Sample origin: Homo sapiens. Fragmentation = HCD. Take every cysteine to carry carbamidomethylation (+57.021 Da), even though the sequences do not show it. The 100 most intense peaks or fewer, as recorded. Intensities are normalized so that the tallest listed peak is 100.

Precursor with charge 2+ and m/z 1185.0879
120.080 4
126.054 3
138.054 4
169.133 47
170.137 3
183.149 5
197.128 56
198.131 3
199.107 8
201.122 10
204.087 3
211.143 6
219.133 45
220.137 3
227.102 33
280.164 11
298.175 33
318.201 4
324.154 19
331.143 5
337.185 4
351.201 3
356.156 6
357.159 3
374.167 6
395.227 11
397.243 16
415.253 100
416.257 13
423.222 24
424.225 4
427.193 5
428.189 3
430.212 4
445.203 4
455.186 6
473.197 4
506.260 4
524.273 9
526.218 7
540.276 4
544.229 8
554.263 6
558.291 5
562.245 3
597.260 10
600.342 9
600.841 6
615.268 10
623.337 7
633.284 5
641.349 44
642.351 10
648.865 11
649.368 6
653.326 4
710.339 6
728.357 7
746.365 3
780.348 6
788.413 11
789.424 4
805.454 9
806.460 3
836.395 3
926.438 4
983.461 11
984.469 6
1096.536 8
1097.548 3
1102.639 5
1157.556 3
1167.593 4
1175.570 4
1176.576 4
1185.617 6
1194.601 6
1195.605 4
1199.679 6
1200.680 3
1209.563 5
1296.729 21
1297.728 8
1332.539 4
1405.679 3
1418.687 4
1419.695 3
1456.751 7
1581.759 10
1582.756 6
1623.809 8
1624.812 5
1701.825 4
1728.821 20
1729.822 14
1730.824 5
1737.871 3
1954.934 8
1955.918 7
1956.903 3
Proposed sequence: STSGGTAALGCLVKDYFPEPVTV
Estimated confidence: 0.99
Mods: only the fixed ones; Monoisotopic mass: 2368.1621 Da; Mass error: -0.3 ppm; Order not fixed by the main ion series: S1-A7, G10-V13, K14-D15, P18-E19, T22-V23
Fragment assignments: {"219.133": "y2+", "318.201": "y3+", "415.253": "y4+", "641.349": "y6+", "788.413": "y7+", "1194.601": "y10+", "1623.809": "y14+", "562.245": "b7+", "633.284": "b8+", "746.365": "b9+", "1175.570": "b13+", "1418.687": "b15+", "1581.759": "b16+", "1728.821": "b17+", "1954.934": "b19+", "201.122": "y2-H2O+", "397.243": "y4-H2O+", "623.337": "y6-H2O+", "473.197": "b6-H2O+", "544.229": "b7-H2O+", "615.268": "b8-H2O+", "728.357": "b9-H2O+", "1157.556": "b13-H2O+", "169.133": "int(PV-CO)", "197.128": "int(PV)", "199.107": "int(PE-CO)", "227.102": "int(PE)", "280.164": "int(PVT-H2O)", "298.175": "int(PVT)", "324.154": "int(PEP)", "331.143": "int(LGC)", "374.167": "int(FPE)", "423.222": "int(PEPV)", "430.212": "int(GCLV)", "506.260": "int(VKDY)", "524.273": "int(PEPVT)", "554.263": "int(KDYF)", "120.080": "imm(F)", "170.137": "int(PV-CO) isotope", "198.131": "int(PV) isotope", "220.137": "y2+ isotope", "416.257": "y4+ isotope", "424.225": "int(PEPV) isotope", "642.351": "y6+ isotope", "1176.576": "b13+ isotope", "1195.605": "y10+ isotope", "1419.695": "b15+ isotope", "1582.756": "b16+ isotope", "1624.812": "y14+ isotope", "1729.822": "b17+ isotope", "1730.824": "b17+ 2nd isotope"}